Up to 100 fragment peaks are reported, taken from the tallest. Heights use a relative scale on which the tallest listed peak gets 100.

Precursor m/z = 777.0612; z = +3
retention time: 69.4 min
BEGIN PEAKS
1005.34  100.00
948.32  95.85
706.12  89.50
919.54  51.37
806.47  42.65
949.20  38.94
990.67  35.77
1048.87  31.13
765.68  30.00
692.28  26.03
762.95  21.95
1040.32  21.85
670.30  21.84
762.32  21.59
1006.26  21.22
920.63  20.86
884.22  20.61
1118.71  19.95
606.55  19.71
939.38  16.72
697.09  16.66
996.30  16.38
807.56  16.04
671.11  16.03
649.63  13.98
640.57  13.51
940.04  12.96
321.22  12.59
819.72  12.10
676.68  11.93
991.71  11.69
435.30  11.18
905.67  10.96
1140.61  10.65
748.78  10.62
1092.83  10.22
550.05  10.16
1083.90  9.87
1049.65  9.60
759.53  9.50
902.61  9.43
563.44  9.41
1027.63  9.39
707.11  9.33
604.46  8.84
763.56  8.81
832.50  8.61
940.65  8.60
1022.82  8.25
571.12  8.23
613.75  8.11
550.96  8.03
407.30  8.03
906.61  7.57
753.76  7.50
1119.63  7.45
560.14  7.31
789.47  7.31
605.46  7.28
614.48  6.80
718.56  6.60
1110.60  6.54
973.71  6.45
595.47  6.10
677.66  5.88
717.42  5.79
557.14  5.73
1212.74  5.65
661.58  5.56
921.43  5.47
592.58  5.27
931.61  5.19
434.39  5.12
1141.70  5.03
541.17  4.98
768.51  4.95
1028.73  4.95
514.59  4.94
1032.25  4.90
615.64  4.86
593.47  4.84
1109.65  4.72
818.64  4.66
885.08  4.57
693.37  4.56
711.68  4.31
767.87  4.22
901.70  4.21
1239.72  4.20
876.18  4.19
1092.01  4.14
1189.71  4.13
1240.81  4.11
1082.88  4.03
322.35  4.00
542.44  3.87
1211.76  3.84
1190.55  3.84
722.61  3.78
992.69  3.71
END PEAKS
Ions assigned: y3+ +SSK at 321.22 | y4+ +L at 434.39 | y5+ +E at 563.44 | y6+ +E at 692.28 | y7+ +N at 806.47 | y8+ +L at 919.54 | y9+ +A at 990.67 | y10+ +Q at 1118.71 | y11+ +A at 1189.71 | y11++ at 595.47 | y18++ at 948.32 | y21++ +SAI at 1083.90 | b4+ at 435.30 | b10+ at 1027.63 | b11+ +I at 1140.61 | b11++ at 571.12 | b12+ +A at 1211.76 | b12++ at 606.55 | b14++ +QA at 706.12 | b15++ +L at 762.32 | b16++ +N at 819.72 | b17++ +E at 884.22 | b19++ +EL at 1005.34 | b20++ +S at 1048.87 | y7-NH3+ at 789.47 | y8-NH3+ at 902.61 | b14-H2O++ at 697.09 | a4+ at 407.30 | y19+++ or b13++ at 670.30 | y6+ isotope at 693.37 | y7+ isotope at 807.56 | y8+ isotope at 920.63 | y9+ isotope at 991.71 | b10+ isotope at 1028.73 | y10+ isotope at 1119.63 | b11+ isotope at 1141.70 | y11+ isotope at 1190.55
Match: YSAIPGHTAEIAQALNEELSSK
Match confidence: 0.99
Mods: none
Monoisotopic mass: 2328.1598 Da
Precursor error: +0.9 ppm
Bond coverage: 13 of 21
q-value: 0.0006
Observed mass: 2328.162 Da
Order taken from the database: S2-I4, P5-E10, S21-K22

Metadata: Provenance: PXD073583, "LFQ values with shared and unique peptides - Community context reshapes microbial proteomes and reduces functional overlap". Experimental condition: medium: YCFA medium. The peptides result from digestion with trypsin. Fragmentation technique: CID. Low-resolution MS/MS; allow 0.5 m/z on fragment masses.